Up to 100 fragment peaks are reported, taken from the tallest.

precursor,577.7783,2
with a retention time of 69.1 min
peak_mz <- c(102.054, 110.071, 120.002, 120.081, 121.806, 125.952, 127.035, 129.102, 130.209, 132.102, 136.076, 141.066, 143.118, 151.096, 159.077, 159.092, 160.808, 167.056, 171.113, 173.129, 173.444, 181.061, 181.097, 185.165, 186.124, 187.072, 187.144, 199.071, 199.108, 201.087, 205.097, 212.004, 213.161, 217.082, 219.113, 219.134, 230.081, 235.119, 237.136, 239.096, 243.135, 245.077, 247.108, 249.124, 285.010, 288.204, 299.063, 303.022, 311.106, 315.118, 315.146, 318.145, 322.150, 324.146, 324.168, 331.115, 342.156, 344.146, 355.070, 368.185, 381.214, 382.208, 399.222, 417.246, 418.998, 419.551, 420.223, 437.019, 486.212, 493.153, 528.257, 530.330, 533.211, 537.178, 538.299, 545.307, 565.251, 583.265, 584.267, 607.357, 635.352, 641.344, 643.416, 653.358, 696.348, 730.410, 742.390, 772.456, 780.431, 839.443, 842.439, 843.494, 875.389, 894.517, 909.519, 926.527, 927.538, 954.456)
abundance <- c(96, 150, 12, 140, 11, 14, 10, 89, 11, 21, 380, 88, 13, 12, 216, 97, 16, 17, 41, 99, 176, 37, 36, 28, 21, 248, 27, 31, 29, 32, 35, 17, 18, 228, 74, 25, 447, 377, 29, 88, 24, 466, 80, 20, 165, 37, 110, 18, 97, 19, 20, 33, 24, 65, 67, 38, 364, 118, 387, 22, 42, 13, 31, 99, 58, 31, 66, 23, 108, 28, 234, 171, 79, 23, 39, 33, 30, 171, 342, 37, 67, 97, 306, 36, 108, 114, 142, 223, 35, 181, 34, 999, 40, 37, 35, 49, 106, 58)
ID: GEEPTISVHW (confident, 99%)
Modified residues: none; Calculated mass: 1153.5404 Da; Precursor mass error: +1.4 ppm; Matched intensity: 20%; Protein: Alpha-protein kinase 2 (ALPK2, Q86TB3); Residues: 1316-1325; Species: Homo sapiens; Neutral mass: 1153.542 Da
What each peak is: immonium E (102.054), immonium H (110.071), a(2) (159.077), immonium W (159.092), b(2) (187.072), y(1) (205.097), y(2)-H2O (324.146), y(2) (342.156), y(7)^2 (420.223), y(4) (528.257), y(5) (641.344), y(6) (742.390), y(7) (839.443)
Probably co-isolated: DEVIIPHSGW (2+), giving b(2) (245.077), b(3) (344.146), y(4) (486.212), y(5) (583.265), y(6) (696.348)

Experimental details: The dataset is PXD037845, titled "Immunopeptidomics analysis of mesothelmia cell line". Source species: Homo sapiens. No enzymatic digestion preceded the measurement of these peptides. Instrument of acquisition: Orbitrap Fusion.